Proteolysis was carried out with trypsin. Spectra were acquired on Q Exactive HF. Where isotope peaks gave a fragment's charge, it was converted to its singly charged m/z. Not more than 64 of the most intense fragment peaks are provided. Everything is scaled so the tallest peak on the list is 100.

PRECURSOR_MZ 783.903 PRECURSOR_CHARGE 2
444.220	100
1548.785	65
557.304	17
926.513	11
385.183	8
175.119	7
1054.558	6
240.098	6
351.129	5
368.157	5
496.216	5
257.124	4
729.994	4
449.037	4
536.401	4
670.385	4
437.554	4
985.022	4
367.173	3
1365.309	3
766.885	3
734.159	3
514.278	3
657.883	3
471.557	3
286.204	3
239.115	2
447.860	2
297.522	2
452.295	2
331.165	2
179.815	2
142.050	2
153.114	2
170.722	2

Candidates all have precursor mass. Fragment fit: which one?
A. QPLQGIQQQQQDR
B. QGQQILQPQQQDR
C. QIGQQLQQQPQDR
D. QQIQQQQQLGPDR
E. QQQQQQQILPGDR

Chosen: E (QQQQQQQILPGDR). How many b and y ions match? 1 for A, 1 for B, 1 for C, 4 for D and 8 for E.

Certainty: 0.99
Fragment assignments:
ion	m/z
y4	444.220
y5	557.304
y8	926.513
b3	385.183
y1	175.119
y9	1054.558
b2-NH3	240.098
b3-NH3	368.157
b4-NH3	496.216
b2	257.124
y6	670.385
b3-H2O	367.173
b2-H2O	239.115